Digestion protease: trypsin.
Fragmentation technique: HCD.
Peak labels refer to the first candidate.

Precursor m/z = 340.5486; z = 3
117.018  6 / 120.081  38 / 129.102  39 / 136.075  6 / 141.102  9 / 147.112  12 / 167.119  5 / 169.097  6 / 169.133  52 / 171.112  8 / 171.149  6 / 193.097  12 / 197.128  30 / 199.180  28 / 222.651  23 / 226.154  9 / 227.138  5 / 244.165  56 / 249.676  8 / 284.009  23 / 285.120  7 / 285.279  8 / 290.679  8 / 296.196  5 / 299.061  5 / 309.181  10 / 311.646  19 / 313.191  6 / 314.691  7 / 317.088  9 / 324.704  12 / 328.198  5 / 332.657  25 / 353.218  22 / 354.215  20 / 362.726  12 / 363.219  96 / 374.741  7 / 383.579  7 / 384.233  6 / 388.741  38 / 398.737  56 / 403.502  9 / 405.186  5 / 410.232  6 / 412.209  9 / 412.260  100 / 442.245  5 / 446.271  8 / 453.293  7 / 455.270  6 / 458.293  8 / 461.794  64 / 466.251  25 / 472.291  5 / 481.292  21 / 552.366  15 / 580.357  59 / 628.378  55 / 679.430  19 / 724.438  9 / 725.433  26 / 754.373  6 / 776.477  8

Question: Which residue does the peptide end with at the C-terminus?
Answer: Lysine (K).

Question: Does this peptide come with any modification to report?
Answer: Nope.

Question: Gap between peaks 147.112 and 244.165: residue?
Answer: That is a gap of 97.053, so it matches proline (P) (residue mass 97.053).

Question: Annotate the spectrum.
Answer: 147.112: y1, 244.165: y2, 724.438: y6, 362.726: y6++, 412.260: y7++, 461.794: y8++, 197.128: b2, 296.196: b3, 580.357: b5, 290.679: b5++, 776.477: b7, 388.741: b7++, 129.102: y1-H2O, 226.154: y2-H2O, 227.138: y2-NH3, 354.215: y6-NH3++, 169.133: a2, 384.233: int(VQR)

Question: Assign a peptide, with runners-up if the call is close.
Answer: PVVQRPVPK
ID confidence: 0.99

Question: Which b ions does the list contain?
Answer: b2, b3, b5 and b7.

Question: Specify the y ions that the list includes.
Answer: y1, y2, y6, y7 and y8.

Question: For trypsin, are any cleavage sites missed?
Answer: The peptide contains none.